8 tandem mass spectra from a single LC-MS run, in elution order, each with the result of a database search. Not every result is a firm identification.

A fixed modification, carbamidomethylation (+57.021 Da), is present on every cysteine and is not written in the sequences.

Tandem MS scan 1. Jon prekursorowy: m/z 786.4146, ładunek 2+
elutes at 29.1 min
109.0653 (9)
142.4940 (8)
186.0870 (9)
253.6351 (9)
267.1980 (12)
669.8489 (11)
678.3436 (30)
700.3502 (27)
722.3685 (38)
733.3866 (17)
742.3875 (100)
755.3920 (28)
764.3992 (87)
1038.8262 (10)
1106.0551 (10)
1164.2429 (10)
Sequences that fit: not identified

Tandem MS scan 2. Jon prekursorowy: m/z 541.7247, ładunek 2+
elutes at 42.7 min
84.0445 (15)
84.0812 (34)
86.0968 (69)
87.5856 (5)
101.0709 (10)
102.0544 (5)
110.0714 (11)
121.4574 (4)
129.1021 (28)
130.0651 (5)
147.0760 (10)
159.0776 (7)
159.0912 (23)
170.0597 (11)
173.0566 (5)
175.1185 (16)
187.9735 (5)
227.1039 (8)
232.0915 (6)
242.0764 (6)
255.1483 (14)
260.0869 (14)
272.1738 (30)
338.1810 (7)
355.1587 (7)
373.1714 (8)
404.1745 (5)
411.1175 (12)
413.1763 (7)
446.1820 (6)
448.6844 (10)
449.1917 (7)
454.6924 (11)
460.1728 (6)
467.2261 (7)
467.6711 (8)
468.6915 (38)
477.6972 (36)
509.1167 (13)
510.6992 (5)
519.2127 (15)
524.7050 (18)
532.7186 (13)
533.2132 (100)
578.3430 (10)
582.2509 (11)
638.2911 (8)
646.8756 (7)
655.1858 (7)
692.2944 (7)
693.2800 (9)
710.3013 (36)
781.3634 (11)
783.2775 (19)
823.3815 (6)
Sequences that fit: no peptide assigned

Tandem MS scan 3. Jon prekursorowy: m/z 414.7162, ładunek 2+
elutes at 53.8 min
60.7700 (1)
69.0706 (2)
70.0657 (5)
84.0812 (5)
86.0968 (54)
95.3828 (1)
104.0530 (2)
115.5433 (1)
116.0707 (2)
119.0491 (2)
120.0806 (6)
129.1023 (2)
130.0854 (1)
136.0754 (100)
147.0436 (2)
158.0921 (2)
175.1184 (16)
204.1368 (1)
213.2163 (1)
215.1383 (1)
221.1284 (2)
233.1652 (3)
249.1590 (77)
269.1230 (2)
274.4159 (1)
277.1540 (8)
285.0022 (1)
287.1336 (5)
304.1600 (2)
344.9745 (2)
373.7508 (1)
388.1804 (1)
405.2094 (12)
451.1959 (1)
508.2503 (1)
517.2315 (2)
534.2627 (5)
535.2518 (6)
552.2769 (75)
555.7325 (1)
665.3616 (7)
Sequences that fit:
1. YGGEKFK - 35%
Matched peaks:
136.0754 Imm-Y
277.1540 y2-NH3
665.3616 y6
120.0806 Imm-F
535.2518 b5
84.0812 Imm-K-NH3
129.1023 y1-H2O
517.2315 b5-H2O
130.0854 y1-NH3

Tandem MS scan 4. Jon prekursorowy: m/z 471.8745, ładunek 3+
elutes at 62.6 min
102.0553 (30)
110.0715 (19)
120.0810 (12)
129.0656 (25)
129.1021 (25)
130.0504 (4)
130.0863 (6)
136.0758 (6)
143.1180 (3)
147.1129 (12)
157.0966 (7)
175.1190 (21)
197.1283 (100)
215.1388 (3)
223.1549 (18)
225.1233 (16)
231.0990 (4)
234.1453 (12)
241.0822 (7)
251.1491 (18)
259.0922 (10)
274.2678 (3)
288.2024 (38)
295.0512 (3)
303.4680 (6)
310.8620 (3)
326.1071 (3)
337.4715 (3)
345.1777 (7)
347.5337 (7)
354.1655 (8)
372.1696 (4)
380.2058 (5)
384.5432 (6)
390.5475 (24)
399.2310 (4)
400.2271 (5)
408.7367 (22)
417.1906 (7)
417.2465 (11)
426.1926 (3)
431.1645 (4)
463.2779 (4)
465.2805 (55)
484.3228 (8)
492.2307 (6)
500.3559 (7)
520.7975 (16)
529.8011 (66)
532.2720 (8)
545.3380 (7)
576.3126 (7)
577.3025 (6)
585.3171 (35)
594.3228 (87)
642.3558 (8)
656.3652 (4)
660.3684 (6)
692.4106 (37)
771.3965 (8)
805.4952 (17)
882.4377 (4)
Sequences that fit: no reliable match

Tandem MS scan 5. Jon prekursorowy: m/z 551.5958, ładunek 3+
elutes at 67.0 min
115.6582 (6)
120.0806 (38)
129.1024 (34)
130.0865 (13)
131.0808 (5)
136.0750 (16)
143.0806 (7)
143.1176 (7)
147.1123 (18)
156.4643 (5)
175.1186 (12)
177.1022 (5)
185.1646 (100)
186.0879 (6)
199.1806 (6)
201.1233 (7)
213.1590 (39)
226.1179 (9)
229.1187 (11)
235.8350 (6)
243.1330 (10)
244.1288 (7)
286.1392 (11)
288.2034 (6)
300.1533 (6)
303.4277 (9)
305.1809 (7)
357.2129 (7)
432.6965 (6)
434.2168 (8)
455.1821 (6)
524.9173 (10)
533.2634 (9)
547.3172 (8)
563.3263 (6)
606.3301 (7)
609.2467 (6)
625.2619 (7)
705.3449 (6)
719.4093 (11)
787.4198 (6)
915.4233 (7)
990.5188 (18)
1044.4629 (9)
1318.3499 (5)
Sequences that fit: no reliable match

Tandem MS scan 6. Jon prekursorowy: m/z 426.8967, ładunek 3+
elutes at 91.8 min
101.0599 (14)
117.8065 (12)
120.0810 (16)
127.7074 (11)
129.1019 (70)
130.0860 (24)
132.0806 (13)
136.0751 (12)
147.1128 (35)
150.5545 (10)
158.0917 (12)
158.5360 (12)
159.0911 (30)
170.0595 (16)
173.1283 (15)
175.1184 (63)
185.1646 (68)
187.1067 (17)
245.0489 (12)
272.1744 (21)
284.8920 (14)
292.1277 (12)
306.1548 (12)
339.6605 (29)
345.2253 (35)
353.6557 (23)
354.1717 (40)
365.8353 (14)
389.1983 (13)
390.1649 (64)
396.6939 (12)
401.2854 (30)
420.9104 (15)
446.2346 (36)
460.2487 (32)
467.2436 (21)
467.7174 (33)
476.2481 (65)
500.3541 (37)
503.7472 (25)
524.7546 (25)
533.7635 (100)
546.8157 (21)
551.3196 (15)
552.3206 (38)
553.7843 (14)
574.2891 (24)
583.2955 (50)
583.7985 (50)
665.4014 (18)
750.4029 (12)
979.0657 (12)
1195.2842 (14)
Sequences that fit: unknown

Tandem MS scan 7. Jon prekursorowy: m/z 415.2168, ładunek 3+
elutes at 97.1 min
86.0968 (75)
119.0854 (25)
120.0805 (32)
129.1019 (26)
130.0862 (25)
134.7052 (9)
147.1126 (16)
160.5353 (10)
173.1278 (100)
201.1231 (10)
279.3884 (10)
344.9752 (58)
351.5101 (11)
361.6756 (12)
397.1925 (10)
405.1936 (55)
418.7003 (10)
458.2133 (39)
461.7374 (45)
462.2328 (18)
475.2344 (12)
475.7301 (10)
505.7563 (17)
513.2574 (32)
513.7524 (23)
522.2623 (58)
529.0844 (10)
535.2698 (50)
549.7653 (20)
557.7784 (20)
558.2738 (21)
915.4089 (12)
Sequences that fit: unidentified

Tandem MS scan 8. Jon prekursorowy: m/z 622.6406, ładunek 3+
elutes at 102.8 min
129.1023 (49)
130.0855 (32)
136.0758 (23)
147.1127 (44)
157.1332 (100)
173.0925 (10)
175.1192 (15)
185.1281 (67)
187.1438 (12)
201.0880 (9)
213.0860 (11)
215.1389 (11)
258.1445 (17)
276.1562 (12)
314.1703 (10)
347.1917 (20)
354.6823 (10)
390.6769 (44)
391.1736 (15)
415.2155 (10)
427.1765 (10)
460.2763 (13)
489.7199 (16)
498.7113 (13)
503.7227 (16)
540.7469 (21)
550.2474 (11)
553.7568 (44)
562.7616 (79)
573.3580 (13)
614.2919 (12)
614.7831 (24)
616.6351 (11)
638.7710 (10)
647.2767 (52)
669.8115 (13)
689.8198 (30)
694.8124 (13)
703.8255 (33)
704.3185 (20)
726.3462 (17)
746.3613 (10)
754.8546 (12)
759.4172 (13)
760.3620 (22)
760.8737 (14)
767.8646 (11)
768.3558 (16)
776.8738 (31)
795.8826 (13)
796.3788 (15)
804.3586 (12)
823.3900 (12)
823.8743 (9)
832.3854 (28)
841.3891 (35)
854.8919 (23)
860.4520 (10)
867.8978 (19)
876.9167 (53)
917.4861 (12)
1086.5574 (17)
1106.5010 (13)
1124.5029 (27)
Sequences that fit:
1. M(+15.99)SQVVREM(+15.99)IDANLAEK - 50%
Matched peaks:
129.1023 y1-H2O
147.1127 y1
703.8255 b12++
130.0855 y1-NH3
760.3620 b13++
347.1917 y3
258.1445 y2-H2O
796.3788 b14++ isotope
795.8826 b14++
460.2763 y4
694.8124 b12-H2O++
276.1562 y2
616.6351 prec-H2O+++

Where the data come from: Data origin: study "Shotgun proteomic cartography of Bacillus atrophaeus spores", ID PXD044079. Origin (species): Bacillus atrophaeus ATCC 9372. Recorded for this sample: strain: ATCC 9372; material: spores; extract: SDS-PAGE single band, trypsin digest. The protease here was trypsin. Source instrument: Q Exactive HF.